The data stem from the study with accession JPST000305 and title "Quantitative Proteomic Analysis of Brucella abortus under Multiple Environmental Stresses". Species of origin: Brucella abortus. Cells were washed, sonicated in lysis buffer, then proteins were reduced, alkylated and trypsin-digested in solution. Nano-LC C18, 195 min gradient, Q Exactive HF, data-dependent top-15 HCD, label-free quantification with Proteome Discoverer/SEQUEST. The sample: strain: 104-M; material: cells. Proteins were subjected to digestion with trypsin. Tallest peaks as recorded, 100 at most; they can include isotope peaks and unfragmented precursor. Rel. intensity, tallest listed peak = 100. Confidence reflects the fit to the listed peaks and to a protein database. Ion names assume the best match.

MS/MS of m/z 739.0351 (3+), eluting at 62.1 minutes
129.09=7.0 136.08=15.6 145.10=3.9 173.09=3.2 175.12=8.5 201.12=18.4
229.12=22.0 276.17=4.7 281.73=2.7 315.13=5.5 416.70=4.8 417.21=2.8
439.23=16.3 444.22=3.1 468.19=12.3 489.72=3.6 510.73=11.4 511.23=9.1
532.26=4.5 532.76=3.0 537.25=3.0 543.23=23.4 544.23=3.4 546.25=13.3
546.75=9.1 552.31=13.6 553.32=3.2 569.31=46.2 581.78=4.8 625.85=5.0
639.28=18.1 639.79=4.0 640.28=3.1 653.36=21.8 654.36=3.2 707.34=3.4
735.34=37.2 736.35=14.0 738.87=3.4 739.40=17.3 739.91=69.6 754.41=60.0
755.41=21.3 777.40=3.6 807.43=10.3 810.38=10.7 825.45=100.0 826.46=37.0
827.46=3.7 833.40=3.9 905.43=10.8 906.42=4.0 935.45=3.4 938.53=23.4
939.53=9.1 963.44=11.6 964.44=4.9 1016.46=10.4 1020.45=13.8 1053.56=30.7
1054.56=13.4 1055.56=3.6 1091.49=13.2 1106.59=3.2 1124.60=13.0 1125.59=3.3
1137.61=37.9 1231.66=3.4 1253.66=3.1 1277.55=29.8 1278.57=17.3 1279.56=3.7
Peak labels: 175.12 (y1), 276.17 (y2), 439.23 (y3), 552.31 (y4), 653.36 (y5), 754.41 (y6), 825.45 (y7), 938.53 (y8), 1053.56 (y9), 1124.60 (y10), 468.19 (b5), 735.34 (b8), 416.70 (b9^2), 963.44 (b10), 1020.45 (b11), 510.73 (b11^2), 1091.49 (b12), 546.25 (b12^2), 1277.55 (b14), 639.28 (b14^2), 807.43 (y7-18), 1106.59 (y10-18), 537.25 (b12-18^2), 145.10 (internal AT-28), 173.09 (internal AT), 229.12 (internal DI), 315.13 (internal GAAD), 543.23 (internal PMGAAD), 136.08 (imm. Y), 511.23 (b11^2+i), 544.23 (internal PMGAAD+i), 546.75 (b12^2+i), 553.32 (y4+i), 639.79 (b14^2+i), 654.36 (y5+i), 736.35 (b8+i), 755.41 (y6+i), 826.46 (y7+i), 827.46 (y7+2i), 939.53 (y8+i), 964.44 (b10+i), 1054.56 (y9+i), 1055.56 (y9+2i)
Top candidate: AN[+0.9840]SGHPGLPMGAADIATTLYTR (confidence 0.95)
PTMs: deamidation on N2; Theoretical neutral mass: 2214.0739 Da; Precursor error: +4.3 ppm; Matched intensity: 69%; Backbone bonds with an ion: 15 of 21; Stretches of unproven order: A1-H5, P6-L8